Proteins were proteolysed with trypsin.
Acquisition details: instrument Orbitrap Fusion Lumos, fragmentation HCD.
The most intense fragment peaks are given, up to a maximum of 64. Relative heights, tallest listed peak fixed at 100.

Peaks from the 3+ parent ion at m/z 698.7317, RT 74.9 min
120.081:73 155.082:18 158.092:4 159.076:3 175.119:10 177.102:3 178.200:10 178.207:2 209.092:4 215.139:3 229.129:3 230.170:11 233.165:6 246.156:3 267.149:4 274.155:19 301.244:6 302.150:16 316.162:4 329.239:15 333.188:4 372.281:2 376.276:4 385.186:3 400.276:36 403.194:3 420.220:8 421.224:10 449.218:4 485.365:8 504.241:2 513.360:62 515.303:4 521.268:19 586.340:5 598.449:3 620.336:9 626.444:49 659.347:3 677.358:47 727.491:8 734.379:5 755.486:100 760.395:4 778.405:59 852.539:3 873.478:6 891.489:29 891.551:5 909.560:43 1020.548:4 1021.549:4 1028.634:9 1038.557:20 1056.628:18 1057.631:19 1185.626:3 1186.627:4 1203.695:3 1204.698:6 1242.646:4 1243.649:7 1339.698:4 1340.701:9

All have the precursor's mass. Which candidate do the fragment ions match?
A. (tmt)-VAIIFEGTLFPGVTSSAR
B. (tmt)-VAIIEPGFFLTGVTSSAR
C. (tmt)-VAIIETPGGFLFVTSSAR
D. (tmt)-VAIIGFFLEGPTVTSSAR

Candidate B.

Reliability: secure, 99%
What each peak is: 175.119 -> y1, 246.156 -> y2, 333.188 -> y3, 420.220 -> y4, 521.268 -> y5, 620.336 -> y6, 677.358 -> y7, 778.405 -> y8, 891.489 -> y9, 1038.557 -> y10, 1185.626 -> y11, 1242.646 -> y12, 1339.698 -> y13, 329.239 -> b1, 400.276 -> b2, 513.360 -> b3, 626.444 -> b4, 755.486 -> b5, 852.539 -> b6, 909.560 -> b7, 1056.628 -> b8, 1203.695 -> b9, 158.092 -> y1-NH3, 229.129 -> y2-NH3, 316.162 -> y3-NH3, 403.194 -> y4-NH3, 504.241 -> y5-NH3, 659.347 -> y7-H2O, 760.395 -> y8-H2O, 873.478 -> y9-H2O, 1020.548 -> y10-H2O, 891.551 -> b7-H2O, 301.244 -> a1, 372.281 -> a2, 485.365 -> a3, 598.449 -> a4, 727.491 -> a5, 1028.634 -> a8, 155.082 -> PG internal, 159.076 -> TG internal, 215.139 -> LT internal, 302.150 -> PGF internal, 449.218 -> PGFF internal, 120.081 -> Imm-F, 230.170 -> tag ion, 1021.549 -> y10-H2O+i, 1057.631 -> b8+i, 1186.627 -> y11+i